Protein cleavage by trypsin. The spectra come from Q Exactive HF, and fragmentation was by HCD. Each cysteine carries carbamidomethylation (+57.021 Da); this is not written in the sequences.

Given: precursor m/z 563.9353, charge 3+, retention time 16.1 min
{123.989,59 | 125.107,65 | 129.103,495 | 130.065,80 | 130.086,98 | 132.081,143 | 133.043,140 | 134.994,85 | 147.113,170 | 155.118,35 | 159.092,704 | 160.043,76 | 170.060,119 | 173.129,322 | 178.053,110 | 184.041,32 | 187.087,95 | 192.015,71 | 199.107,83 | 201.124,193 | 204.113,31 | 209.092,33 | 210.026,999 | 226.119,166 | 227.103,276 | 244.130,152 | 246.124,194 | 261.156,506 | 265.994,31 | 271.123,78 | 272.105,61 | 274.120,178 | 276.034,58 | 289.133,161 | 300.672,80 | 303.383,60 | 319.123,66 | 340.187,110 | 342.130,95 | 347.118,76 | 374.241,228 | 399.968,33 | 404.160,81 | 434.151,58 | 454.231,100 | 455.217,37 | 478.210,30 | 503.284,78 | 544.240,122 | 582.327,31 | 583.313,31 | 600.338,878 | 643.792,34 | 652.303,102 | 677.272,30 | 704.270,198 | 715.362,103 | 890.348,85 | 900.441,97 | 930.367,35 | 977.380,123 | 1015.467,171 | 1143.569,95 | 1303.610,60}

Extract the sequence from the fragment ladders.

The neutral mass of the precursor (m/z 563.9353, 3+) is 1688.784 Da.

Series: y; read from: C-terminus; start: water plus a proton (19.018):
y1 147.113: +128.095 = K
y2 261.156: +114.043 = N
y3 374.241: +113.085 = L/I
y4 503.284: +129.043 = E
y5 600.338: +97.054 = P
y6 715.362: +115.024 = D
y8 900.441: +185.079 = perhaps A + N, or G + Q (order unknown)
y9 1015.467: +115.026 = D
y10 1143.569: +128.102 = K
y11 1303.610: +160.041 = C(+57.02)
Spacing between the final y ion and MH+: 386.18 = a gap (residues unknown)

Partial sequence: [386.18 Da]CKD[185.079 Da]DPELNK. Each L may be isoleucine.

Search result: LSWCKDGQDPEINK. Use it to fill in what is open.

The gap of 386.18 is LSW, calculated 386.195.
The gap of 185.079 is GQ, calculated 185.080.
Calculated mass 1688.783 Da; observed 1688.784 Da.

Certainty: 99%
Peak identities:
- y1-H2O, 129.103
- y1-NH3, 130.086
- imm(C(cam)), 133.043
- y1, 147.113
- imm(W), 159.092
- a2, 173.129
- int PE-CO, 199.107
- b2, 201.124
- int PE-H2O, 209.092
- int PE, 227.103
- y2-NH3, 244.130
- int SW-CO, 246.124
- y2, 261.156
- int SW, 274.120
- int CK, 289.133
- y5++, 300.672
- int WC-CO, 319.123
- int PEI, 340.187
- int DPE, 342.130
- int WC, 347.118
- y3, 374.241
- int CKD, 404.160
- int SWC, 434.151
- int PEIN, 454.231
- int DPEI, 455.217
- y4, 503.284
- y5-H2O, 582.327
- y5-NH3, 583.313
- y5, 600.338
- y11-NH3++, 643.792
- y11++, 652.303
- y6, 715.362
- y8, 900.441
- y9, 1015.467
- y10, 1143.569
- y11, 1303.610